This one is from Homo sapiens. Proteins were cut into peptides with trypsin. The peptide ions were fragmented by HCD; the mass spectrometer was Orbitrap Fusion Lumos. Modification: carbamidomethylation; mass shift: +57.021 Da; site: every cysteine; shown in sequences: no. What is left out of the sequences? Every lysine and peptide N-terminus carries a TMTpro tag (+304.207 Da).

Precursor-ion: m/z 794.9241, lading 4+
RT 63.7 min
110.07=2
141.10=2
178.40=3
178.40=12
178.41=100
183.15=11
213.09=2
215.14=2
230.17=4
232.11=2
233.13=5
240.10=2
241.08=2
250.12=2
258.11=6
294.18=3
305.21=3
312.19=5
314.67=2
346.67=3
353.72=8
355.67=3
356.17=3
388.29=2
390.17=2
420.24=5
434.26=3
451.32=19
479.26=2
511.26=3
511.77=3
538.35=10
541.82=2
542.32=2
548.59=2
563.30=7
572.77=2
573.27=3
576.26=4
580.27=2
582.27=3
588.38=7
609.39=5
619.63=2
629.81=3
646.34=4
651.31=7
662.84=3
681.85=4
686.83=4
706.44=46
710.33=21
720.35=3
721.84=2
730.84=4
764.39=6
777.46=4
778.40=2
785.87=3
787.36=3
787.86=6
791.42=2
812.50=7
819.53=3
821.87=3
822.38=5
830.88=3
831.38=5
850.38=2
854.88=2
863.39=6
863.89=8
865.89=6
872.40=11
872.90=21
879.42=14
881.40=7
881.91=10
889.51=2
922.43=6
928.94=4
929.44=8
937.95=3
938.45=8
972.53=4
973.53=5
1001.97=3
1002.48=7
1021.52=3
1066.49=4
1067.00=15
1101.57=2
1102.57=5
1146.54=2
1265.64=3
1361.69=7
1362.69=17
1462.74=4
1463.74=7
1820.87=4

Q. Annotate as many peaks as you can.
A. 451.32 y1 +K, 538.35 y2 +S, 609.39 y3 +A, 706.44 y4 +P, 353.72 y4^2, 819.53 y5 +I, 420.24 b1 +N[+0.9840], 778.40 b5, 572.77 b8^2 +HND, 686.83 b10^2 +ID, 787.36 b12^2 +SN, 830.88 b13^2 +S, 881.40 b14^2 +T, 937.95 b15^2 +I, 1001.97 b16^2 +Q, 1066.49 b17^2 +E, 721.84 b11-NH3^2, 821.87 b13-H2O^2, 872.40 b14-H2O^2, 928.94 b15-H2O^2, 110.07 immonium H, 305.21 whole tag, 573.27 b8^2+i, 787.86 b12^2+i, 822.38 b13-H2O^2+i, 831.38 b13^2+i, 872.90 b14-H2O^2+i, 881.91 b14^2+i, 929.44 b15-H2O^2+i

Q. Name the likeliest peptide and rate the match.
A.
- N[+0.9840]GPGFHNDIDSNSTIQEILIPASK (99%)

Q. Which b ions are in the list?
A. b1, b5, b8, b10, b12, b13, b14, b15, b16 and b17.